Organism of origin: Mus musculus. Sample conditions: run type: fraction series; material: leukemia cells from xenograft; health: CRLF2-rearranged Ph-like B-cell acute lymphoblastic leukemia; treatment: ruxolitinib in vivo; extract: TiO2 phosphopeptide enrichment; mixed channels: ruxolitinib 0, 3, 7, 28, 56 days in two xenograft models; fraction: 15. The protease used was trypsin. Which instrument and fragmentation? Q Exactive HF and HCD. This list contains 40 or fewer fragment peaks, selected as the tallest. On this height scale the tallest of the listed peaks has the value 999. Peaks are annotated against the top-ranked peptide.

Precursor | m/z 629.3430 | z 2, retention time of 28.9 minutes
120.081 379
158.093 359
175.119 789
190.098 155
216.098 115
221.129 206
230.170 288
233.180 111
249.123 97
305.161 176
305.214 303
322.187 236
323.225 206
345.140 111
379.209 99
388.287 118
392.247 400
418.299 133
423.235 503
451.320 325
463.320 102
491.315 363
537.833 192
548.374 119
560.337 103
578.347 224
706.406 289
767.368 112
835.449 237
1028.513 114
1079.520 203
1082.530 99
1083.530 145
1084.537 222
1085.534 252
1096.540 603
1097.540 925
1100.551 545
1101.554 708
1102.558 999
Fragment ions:
immonium F: 120.08
y1-NH3: 158.09
y1: 175.12
y2-NH3: 305.16
tag ion: 305.21
y2: 322.19
int SQE: 345.14
b1: 392.25
y3: 423.24
a2: 463.32
b2: 491.32
b3-H2O: 560.34
b3: 578.35
b4: 706.41
y6: 767.37
b5: 835.45
Top hit: [+304.2071]-SVSQETFR
Est. probability: 0.99
Calculated mass: 1256.6686 Da | Bonds covered: 7 of 7 | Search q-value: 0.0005